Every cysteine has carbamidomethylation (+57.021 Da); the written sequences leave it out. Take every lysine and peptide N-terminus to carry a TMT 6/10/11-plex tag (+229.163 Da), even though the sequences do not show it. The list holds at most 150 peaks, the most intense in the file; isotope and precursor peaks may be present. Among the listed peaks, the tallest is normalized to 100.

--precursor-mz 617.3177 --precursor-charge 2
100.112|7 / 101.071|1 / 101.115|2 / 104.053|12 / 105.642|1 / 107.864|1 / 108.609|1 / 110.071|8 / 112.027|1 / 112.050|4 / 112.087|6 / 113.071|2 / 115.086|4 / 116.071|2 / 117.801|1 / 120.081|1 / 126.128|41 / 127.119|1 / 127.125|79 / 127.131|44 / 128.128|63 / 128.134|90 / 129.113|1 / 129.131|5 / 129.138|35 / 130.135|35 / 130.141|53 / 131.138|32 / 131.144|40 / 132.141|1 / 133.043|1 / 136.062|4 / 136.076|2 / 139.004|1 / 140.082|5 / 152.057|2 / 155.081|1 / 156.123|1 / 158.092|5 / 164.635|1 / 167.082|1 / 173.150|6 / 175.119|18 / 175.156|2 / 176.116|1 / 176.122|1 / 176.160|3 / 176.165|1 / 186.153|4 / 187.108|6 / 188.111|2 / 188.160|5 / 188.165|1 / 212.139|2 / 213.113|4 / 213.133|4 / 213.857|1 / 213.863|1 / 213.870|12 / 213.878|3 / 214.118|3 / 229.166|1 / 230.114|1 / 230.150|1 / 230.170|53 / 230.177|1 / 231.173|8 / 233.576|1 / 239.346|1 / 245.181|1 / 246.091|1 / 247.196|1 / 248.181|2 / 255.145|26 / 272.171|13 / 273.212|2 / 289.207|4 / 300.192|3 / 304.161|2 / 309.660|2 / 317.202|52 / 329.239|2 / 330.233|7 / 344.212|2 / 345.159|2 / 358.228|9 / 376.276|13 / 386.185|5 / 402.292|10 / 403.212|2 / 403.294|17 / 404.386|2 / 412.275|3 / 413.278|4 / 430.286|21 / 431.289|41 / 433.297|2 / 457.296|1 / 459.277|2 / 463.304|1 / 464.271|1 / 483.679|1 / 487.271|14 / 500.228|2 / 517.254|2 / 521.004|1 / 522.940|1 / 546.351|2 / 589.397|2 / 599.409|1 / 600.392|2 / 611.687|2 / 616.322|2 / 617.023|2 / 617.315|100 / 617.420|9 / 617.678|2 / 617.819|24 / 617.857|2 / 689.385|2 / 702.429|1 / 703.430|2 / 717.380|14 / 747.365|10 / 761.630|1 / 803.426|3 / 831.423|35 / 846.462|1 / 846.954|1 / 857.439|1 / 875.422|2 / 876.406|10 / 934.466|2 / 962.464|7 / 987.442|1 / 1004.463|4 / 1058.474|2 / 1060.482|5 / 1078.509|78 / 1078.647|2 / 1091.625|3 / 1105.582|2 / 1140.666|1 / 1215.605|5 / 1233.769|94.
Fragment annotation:
y1 +R: 175.12
y2 +P: 272.17
y3 +M: 403.21
y4 +N: 517.25
y6 +MV: 747.37
y7 +E: 876.41
b1 +Q: 358.23
b2 +E: 487.27
b4 +MV: 717.38
b5 +N: 831.42
b6 +M: 962.46
y1-NH3: 158.09
y2-NH3: 255.15
y3-NH3: 386.19
y4-NH3: 500.23
a1: 330.23
a2: 459.28
a4: 689.39
a5: 803.43
a6: 934.47
p^2: 617.32
internal MVN: 345.16
imm. Q: 101.07
imm. M: 104.05
imm. R-NH3: 112.09
imm. R: 129.11
whole tag: 230.17
reporter ion: 126.13
reporter ion: 127.12
reporter ion: 127.13
reporter ion: 127.13
reporter ion: 128.13
reporter ion: 128.13
reporter ion: 129.13
reporter ion: 129.14
reporter ion: 130.14
reporter ion: 130.14
reporter ion: 131.14
reporter ion: 131.14
reporter ion+i: 132.14
y1+i: 176.12
whole tag+i: 231.17
p^2+i: 617.82
Interpretation: QEMVNMPR
Match confidence: 99%
Elemental formula: C48[13C]4H89N14[15N]O15S2
Monoisotopic mass: 1232.6209 Da
Precursor error: -0.0 ppm
Matched intensity: 63%
Source protein: Focadhesin (FOCAD, Q5VW36)
Residues: 784-791
Neutral mass: 1232.621 Da
Order not shown by the fragments: M3-V4

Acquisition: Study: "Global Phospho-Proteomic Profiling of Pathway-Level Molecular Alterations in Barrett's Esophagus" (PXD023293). The sample derives from Homo sapiens. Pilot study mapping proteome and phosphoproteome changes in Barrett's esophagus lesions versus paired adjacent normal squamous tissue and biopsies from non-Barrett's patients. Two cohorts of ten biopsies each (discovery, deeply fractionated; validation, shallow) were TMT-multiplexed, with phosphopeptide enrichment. Sample details: material: esophageal biopsy; multiplexed: Barrett's esophagus, paired adjacent normal and non-Barrett's control biopsies. Protease: trypsin. The peptides were measured on Q Exactive HF-X. Processing: isotope clusters collapsed and converted to charge 1; other peaks left as measured.